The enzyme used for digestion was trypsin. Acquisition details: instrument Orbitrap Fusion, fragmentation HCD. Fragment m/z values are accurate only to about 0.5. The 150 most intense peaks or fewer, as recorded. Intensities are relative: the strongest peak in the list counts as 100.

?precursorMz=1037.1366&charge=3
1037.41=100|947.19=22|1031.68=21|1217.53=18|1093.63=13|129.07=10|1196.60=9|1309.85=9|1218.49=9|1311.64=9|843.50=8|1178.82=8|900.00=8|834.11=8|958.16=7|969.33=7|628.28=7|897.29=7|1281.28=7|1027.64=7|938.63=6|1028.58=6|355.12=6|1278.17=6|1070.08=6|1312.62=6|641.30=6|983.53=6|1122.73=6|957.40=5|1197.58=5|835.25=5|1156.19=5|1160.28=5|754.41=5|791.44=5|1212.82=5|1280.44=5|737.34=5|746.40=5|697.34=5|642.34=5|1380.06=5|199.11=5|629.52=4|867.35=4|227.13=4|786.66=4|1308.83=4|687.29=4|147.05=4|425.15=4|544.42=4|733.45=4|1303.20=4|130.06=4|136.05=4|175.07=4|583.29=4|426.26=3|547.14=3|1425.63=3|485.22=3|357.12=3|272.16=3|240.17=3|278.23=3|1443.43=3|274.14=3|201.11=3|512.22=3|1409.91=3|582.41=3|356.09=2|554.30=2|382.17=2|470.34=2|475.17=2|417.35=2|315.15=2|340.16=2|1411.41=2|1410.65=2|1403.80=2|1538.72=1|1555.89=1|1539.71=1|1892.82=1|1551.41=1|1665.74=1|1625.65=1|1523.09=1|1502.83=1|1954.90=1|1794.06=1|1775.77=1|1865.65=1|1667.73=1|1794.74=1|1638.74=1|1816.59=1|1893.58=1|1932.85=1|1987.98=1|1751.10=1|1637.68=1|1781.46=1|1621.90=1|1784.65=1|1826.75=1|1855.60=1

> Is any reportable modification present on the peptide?
Negative.

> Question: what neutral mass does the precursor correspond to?
M = (m/z − 1.00728) × 3 = 3108.388 Da.

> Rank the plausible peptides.
GFSEEHNTWEPEKNLDCPELISEFMK (prob. 0.99)

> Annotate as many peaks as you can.
129.07 (y1-H2O), 147.05 (y1), 274.14 (b3-H2O), 278.23 (y2), 425.15 (y3), 554.30 (y4), 641.30 (y5), 687.29 (b6), 737.34 (y6-NH3), 754.41 (y6), 786.66 (b13++), 834.11 (y14++), 843.50 (b14++), 867.35 (y7), 897.29 (y22+++), 900.00 (b15++), 947.19 (y16++), 957.40 (b16++), 969.33 (y24+++), 1093.63 (y9), 1178.82 (b20++), 1196.60 (y10), 1197.58 (y10 iso1), 1217.53 (b10), 1218.49 (b10 iso1), 1280.44 (y21++), 1311.64 (y11), 1312.62 (y11 iso1), 1409.91 (y23++), 1425.63 (b12-H2O), 1443.43 (b12), 1538.72 (y13), 1539.71 (y13 iso1), 1892.82 (y16)

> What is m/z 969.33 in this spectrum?
m/z 969.33 is assigned as y24+++, that is, the last 24 residues (SEEHNTWEPEKNLDCPELISEFMK), charge 3+.